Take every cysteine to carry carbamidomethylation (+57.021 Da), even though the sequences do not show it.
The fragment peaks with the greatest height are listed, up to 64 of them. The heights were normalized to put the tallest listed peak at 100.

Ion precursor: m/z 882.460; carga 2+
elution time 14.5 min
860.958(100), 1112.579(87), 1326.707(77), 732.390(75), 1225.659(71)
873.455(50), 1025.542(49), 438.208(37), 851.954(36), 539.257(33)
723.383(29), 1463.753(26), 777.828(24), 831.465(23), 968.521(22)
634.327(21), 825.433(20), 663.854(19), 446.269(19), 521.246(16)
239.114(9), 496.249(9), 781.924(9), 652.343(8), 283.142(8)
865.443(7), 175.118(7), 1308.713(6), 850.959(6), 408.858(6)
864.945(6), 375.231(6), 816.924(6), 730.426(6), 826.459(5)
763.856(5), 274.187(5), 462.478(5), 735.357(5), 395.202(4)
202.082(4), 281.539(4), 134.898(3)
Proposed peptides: {"[Carbamyl]-ASVHTLSGHTNAVATVR": "secure"}
Chemical formula: C73H122N26O25
Calculated monoisotopic mass: 1762.9074 Da
Intensity explained: 77%
Bond coverage: 14 of 16
Measured neutral mass: 1762.905 Da
Residues whose order the peaks leave open: N11-V13
Marked peaks: {"y1": 175.12, "b2": 202.08, "internal HT": 239.11, "y2": 274.19, "b3-H2O": 283.14, "y3": 375.23, "internal LSGH": 395.20, "b4": 438.21, "y4": 446.27, "b5-H2O": 521.25, "b5": 539.26, "b6-H2O": 634.33, "b6": 652.34, "y13^2": 663.85, "y14-H2O^2": 723.38, "y7": 730.43, "y14^2": 732.39, "y15^2": 781.92, "y16-NH3^2": 816.92, "y16^2": 825.43, "y8": 831.47, "precursor-H2O^2": 873.46, "y9": 968.52, "y10": 1025.54, "y11": 1112.58, "y12": 1225.66, "y13-H2O": 1308.71, "y13": 1326.71, "y14": 1463.75}

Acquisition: The sample under study is from Homo sapiens. Experimental condition: run type: fraction series; strain: HEK293; material: cells; fraction: 18. Proteins were proteolysed with trypsin. Precursor fragmentation: HCD.